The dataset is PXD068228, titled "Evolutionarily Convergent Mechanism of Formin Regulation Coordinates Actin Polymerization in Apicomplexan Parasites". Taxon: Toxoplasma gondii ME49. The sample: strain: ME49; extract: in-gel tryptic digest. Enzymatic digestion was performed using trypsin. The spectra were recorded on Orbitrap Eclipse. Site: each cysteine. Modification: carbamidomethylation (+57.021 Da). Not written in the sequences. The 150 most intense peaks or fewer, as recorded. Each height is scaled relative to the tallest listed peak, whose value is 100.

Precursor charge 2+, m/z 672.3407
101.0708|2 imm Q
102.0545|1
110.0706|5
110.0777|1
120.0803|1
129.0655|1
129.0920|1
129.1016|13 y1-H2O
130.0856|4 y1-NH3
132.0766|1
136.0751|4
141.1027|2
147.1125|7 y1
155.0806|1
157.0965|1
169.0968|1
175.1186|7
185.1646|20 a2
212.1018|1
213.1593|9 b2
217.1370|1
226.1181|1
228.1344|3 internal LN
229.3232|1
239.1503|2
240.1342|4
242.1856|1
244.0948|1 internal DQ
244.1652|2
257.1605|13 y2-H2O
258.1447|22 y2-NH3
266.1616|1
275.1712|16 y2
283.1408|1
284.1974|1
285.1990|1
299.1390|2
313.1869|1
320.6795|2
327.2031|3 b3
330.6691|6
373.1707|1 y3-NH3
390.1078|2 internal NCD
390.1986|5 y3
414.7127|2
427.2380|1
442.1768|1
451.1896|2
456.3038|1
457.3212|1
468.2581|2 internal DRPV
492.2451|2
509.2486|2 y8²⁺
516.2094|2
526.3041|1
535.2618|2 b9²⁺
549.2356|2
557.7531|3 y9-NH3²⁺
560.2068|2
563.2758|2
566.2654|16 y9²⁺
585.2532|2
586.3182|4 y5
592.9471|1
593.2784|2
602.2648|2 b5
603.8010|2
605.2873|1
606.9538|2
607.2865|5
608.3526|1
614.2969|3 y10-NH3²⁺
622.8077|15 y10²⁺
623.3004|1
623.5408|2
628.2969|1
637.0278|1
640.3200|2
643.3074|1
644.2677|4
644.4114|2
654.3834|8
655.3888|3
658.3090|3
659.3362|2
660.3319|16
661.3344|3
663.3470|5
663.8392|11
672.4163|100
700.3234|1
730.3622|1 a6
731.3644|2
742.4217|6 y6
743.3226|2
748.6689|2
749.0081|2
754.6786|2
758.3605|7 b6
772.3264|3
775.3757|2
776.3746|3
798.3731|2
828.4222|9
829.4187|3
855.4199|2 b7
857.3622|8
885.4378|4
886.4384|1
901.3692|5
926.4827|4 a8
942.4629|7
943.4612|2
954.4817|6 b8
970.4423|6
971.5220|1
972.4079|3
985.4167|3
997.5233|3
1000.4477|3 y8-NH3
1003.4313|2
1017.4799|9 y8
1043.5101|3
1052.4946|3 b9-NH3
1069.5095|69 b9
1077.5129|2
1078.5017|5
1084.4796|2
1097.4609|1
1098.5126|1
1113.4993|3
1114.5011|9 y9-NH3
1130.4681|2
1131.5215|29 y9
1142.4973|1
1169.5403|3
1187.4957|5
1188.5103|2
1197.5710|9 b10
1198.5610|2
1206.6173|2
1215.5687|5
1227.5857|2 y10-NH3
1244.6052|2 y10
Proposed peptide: VLNCDRPVDQK (confident, 99%)
Monoisotopic mass: 1342.6663 Da
Error: +0.4 ppm
Cleavages seen: 9 of 10
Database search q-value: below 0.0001
Protein match: Fumarate hydratase (TGME49_267330, S8EVV6)
Residues: 236-246
Residues whose order the peaks leave open: C4-D5